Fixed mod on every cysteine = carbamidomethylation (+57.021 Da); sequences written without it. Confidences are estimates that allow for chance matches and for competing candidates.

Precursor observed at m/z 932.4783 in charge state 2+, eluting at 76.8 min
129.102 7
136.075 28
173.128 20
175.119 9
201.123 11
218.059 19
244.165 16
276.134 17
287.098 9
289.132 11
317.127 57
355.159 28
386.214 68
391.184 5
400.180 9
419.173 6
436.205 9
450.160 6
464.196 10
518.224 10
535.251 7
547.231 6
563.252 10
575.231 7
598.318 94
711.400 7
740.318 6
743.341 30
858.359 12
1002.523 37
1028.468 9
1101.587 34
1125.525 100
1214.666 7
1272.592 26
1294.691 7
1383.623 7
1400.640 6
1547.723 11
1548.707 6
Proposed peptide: SIYNGN(deam)IVAGYIPGAEPK
Match confidence: about even, 55%
Runners-up: SIYN(deam)GNIVAGYIPGAEPK, less likely, 30%; other, less likely, 15%
Neutral mass: 1862.942 Da
Fragment ions (first sequence):
ion	m/z
y2	244.165
y6	598.318
y7	711.400
y10	1002.523
y11	1101.587
y12	1214.666
b2	201.123
b5	535.251
y1-H2O	129.102
b5-NH3	518.224
a2	173.128
internal NGN(deam)	287.098
internal PGAE	355.159
internal NGN(deam)I	400.180
internal YNGN(deam)	450.160
imm. Y	136.075

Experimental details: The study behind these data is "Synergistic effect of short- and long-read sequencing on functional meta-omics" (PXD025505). The protein sample was treated with trypsin for digestion. Spectrometer: Q Exactive HF.